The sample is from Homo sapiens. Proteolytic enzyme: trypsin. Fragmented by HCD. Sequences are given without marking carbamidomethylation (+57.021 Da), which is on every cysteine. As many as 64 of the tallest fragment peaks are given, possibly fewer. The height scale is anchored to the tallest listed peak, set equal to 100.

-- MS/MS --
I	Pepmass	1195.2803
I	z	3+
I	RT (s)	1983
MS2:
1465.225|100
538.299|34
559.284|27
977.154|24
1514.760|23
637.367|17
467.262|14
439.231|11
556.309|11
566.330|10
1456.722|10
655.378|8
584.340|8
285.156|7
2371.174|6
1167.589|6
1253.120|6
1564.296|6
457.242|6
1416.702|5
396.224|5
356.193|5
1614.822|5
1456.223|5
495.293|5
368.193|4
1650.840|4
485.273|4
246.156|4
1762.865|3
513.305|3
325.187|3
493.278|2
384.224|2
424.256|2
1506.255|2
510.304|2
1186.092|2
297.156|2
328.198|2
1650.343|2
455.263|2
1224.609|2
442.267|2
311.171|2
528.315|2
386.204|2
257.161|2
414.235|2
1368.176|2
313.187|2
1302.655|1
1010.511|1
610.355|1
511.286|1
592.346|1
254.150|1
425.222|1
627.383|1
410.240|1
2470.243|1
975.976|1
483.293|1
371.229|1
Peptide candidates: {"AAAAATVVPPMVGGPPFVGPVGFGPGDRSHLDSPEAR": 0.90}
Mods: none
Error: +4.2 ppm
Intensity explained: 73%
Bonds covered: 14 of 36
Protein: RNA-binding protein 42 (RBM42, Q9BTD8)
Position in protein: 103-139
Organism: Homo sapiens
Neutral mass: 3582.819 Da
Order not shown by the fragments: G14-V18, G19-D27, R28-D32, S33-E35, A36-R37
Ions assigned: 246.16 is y2, 254.15 is VGP internal, 257.16 is a4, 285.16 is b4, 311.17 is VGGP internal, 328.20 is a5, 356.19 is b5, 371.23 is ATVV internal, 425.22 is VPPM internal, 439.23 is b6-18, 457.24 is b6, 528.32 is a7, 538.30 is b7-18, 556.31 is b7, 559.28 is y5, 627.38 is a8, 637.37 is b8-18, 655.38 is b8, 975.98 is y19(2+), 1167.59 is y10, 1224.61 is y24(2+), 1253.12 is y25(2+), 1302.66 is y26(2+), 1368.18 is y27(2+), 1416.70 is y28(2+), 1456.22 is y29-18(2+), 1456.72 is y29-17(2+), 1465.23 is y29(2+), 1506.26 is y30-17(2+), 1514.76 is y30(2+), 1564.30 is y31(2+), 1614.82 is y32(2+), 1650.34 is y33(2+), 1650.84 is y33(2+) isotope